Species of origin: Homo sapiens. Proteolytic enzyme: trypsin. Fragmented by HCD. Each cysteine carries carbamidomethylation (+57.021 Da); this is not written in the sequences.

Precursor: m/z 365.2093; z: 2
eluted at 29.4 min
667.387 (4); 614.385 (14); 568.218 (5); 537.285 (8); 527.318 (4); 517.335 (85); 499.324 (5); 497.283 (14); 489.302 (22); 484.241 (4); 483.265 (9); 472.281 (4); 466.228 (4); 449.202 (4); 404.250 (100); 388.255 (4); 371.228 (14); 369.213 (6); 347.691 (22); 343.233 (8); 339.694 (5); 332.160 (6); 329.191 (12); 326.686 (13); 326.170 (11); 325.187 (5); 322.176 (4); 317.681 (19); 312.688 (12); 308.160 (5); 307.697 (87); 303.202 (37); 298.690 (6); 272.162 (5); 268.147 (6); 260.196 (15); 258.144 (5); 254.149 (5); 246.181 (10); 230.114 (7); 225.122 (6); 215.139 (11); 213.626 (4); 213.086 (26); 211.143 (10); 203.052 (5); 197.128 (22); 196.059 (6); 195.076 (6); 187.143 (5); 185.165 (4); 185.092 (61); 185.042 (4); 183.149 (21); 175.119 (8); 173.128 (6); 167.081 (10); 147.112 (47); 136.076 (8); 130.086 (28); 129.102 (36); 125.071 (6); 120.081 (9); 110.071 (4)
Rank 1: DPITGVK
Estimated probability: 0.99
Molecular formula: C32H56N8O11
Calculated monoisotopic mass: 728.4069 Da
Error: -3.8 ppm
Explained intensity: 70%
Observed mass: 728.404 Da
Assignments: {"129.102": "y1-H2O", "130.086": "y1-NH3", "147.112": "y1", "183.149": "internal-PI-CO", "185.092": "a2", "187.143": "internal-IT-CO", "195.076": "b2-H2O", "197.128": "internal-IT-H2O", "211.143": "internal-PI", "213.086": "b2", "215.139": "internal-IT", "246.181": "y2", "254.149": "internal-ITG-H2O", "258.144": "internal-TGV", "272.162": "internal-ITG", "298.690": "y6-H2O²⁺", "303.202": "y3", "307.697": "y6²⁺", "308.160": "b3-H2O", "326.170": "b3", "369.213": "internal-PITG", "371.228": "internal-ITGV", "404.250": "y4", "466.228": "b5-H2O", "484.241": "b5", "499.324": "y5-H2O", "517.335": "y5", "614.385": "y6"}